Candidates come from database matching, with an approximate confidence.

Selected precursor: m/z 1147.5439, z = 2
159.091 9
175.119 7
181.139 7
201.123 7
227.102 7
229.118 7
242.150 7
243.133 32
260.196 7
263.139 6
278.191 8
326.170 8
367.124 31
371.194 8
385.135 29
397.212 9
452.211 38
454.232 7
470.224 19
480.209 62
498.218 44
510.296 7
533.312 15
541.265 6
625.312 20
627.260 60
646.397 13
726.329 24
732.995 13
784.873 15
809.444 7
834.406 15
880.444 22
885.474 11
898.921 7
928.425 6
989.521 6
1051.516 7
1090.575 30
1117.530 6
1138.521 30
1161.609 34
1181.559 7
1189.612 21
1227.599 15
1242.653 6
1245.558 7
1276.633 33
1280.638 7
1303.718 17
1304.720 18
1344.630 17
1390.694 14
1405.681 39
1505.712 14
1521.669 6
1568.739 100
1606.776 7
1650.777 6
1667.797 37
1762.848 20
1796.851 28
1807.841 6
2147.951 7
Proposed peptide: [Gln->pyro-Glu]-QEGSIEVYEDAGSHYLC[Carbamidomethyl]LLK (high, 90%)
Chemical formula: C101H152N24O35S
Theoretical neutral mass: 2293.0573 Da
Precursor error: +7.0 ppm
Protein's organism: Homo sapiens
Neutral mass: 2293.073 Da
Residues the ladder does not order: Q1-S4, G12-Y15, C17-L18
Peak labels:
159.091 9 none
175.119 7 none
181.139 7 none
201.123 7 internal SI
227.102 7 none
229.118 7 internal EV
242.150 7 none
243.133 32 internal IE
260.196 7 y2+
263.139 6 internal VY
278.191 8 none
326.170 8 none
367.124 31 b4-H2O+
371.194 8 none
385.135 29 b4+
397.212 9 none
452.211 38 none
454.232 7 none
470.224 19 a5+
480.209 62 b5-H2O+
498.218 44 b5+
510.296 7 none
533.312 15 y4+
541.265 6 none
625.312 20 none
627.260 60 b6+
646.397 13 y5+
726.329 24 b7+
732.995 13 none
784.873 15 y13++
809.444 7 none
834.406 15 y14++
880.444 22 none
885.474 11 none
898.921 7 y15++
928.425 6 none
989.521 6 none
1051.516 7 none
1090.575 30 y9+
1117.530 6 none
1138.521 30 precursor-H2O++
1161.609 34 y10+
1181.559 7 none
1189.612 21 none
1227.599 15 none
1242.653 6 none
1245.558 7 none
1276.633 33 y11+
1280.638 7 none
1303.718 17 none
1304.720 18 none
1344.630 17 none
1390.694 14 none
1405.681 39 y12+
1505.712 14 none
1521.669 6 none
1568.739 100 y13+
1606.776 7 none
1650.777 6 y14-NH3+
1667.797 37 y14+
1762.848 20 none
1796.851 28 y15+
1807.841 6 none
2147.951 7 b19+

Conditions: Species sampled: Homo sapiens. Recorded for this sample: strain: HCA2-hTert; material: primary fibroblasts; genotype: ATG7 knockout; treatment: heavy SILAC labeling (13C6 Arg, 13C6 Lys); time: 2 days of labeling; medium: SILAC MEM with 15% dialyzed FBS; setting: confluent quiescent culture. The protease used was trypsin. Note that fragmentation was by HCD.